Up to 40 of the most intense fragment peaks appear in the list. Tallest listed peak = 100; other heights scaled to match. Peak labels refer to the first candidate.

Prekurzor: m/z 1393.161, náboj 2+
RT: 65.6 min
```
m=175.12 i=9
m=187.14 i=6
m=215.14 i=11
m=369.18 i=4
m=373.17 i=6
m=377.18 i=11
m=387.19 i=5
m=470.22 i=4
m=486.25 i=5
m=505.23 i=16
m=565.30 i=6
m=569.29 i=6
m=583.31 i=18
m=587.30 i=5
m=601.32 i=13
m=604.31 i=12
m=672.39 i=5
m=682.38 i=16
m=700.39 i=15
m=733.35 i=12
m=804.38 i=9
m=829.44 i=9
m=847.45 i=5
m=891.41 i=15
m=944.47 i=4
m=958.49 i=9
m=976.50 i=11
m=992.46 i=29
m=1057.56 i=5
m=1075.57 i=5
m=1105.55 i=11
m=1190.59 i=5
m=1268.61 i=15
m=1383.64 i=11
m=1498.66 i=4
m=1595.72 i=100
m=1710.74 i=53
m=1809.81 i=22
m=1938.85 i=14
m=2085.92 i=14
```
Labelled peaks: y1 +R = 175.12 | y3 +SD = 377.18 | y4 +Q = 505.23 | y5 +V = 604.31 | y6 +E = 733.35 | y7 +A = 804.38 | y8 +S = 891.41 | y9 +T = 992.46 | y10 +I = 1105.55 | y11 +Y = 1268.61 | y12 +D = 1383.64 | y13 +D = 1498.66 | y14 +P = 1595.72 | y15 +D = 1710.74 | y16 +V = 1809.81 | y17 +E = 1938.85 | y18 +F = 2085.92 | b2 +TL = 215.14 | b6 = 601.32 | b7 +V = 700.39 | b8 +F = 847.45 | b9 +E = 976.50 | b10 +V = 1075.57 | b11 +D = 1190.59 | b6-H2O = 583.31 | b7-H2O = 682.38 | b8-H2O = 829.44 | b9-H2O = 958.49 | b10-H2O = 1057.56 | a2 = 187.14 | a7 = 672.39 | internal GSEV = 373.17 | internal LGSE = 387.19
Proposed sequence: TLLGSEVFEVDPDDYITSAEVQSDR
Assignment confidence: 99%
Modified residues: none
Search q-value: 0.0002
Stretches of unproven order: T1-L2, L3-E6, S23-D24

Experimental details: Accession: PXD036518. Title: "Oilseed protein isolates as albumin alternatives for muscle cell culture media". The sample: organism: Brassica napus; material: rapeseed protein isolate; extract: alkaline extraction, acid precipitation, soluble at pH 7.2, ultrafiltration 3 kDa. Proteolysis was carried out with trypsin. Instrument = Orbitrap Exploris 480; fragmentation = HCD.